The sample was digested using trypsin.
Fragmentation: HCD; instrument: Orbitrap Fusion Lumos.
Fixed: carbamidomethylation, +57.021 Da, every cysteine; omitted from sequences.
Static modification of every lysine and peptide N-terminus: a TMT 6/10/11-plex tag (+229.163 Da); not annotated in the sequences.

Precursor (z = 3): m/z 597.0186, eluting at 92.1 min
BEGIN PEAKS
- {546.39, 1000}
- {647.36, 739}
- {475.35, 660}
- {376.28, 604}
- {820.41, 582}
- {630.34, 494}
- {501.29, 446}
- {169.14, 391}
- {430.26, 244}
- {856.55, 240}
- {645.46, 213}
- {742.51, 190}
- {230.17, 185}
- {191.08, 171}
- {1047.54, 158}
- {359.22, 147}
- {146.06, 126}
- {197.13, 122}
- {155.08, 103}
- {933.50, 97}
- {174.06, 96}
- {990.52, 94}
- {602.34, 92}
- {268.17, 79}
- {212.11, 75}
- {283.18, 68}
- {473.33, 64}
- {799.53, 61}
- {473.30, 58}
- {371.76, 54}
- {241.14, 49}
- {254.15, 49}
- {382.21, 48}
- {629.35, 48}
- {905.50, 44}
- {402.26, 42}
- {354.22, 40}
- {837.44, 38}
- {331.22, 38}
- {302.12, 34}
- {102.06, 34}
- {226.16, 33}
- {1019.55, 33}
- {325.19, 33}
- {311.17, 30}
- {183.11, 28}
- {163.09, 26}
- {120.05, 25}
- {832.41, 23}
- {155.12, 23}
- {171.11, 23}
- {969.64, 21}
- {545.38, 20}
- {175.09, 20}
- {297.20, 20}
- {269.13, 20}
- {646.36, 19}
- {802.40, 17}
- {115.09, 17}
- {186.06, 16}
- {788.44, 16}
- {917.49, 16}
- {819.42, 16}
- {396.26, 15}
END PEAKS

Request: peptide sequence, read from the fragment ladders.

A precursor at m/z 597.0186 with charge 3+ means a neutral mass of 1788.034 Da.

The y-ion series, read from the C-terminus, with a start of 19.018 (water plus a proton):
y1 376.28: +357.26 = K(+229.16)
y2 475.35: +99.07 = V
y3 546.39: +71.04 = A
y4 645.46: +99.07 = V
y5 742.51: +97.05 = P
y6 799.53: +57.02 = G
y7 856.55: +57.02 = G
y8 969.64: +113.09 = L/I
Taking the last y ion from MH+ leaves 819.40 = an unresolved gap

The b ions, taken from the N-terminus, build up from a proton (1.007):
b1 359.22: +358.21 = E with the terminal +229.16
b2 430.26: +71.04 = A
b3 501.29: +71.03 = A
b4 630.34: +129.05 = E
b5 820.41: +190.07 = W(+3.99)
b6 933.50: +113.09 = L/I
b7 990.52: +57.02 = G
b8 1047.54: +57.02 = G

Result: EAAEW[Trp->Kynurenin]IGGPVAVK, 1788.019 Da (calculated). The steps do not tell L from I, so the letters chosen there are not shown by the ladders.

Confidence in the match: probable, 90%
What each peak is:
- y3, 546.39
- y2, 475.35
- y1, 376.28
- b5, 820.41
- b4, 630.34
- b3, 501.29
- int PV-CO, 169.14
- b2, 430.26
- y7, 856.55
- y4, 645.46
- y5, 742.51
- cleaved tag, 230.17
- b8, 1047.54
- b1, 359.22
- int PV, 197.13
- int GP, 155.08
- b6, 933.50
- b7, 990.52
- a4, 602.34
- int PVA, 268.17
- int GGP, 212.11
- y6, 799.53
- a3, 473.30
- y5++, 371.76
- int GPV, 254.15
- a6, 905.50
- a2, 402.26
- a1, 331.22
- immonium E, 102.06
- a8, 1019.55
- int IGGP, 325.19
- int GGPV, 311.17
- int IG, 171.11
- y8, 969.64
- b5-H2O, 802.40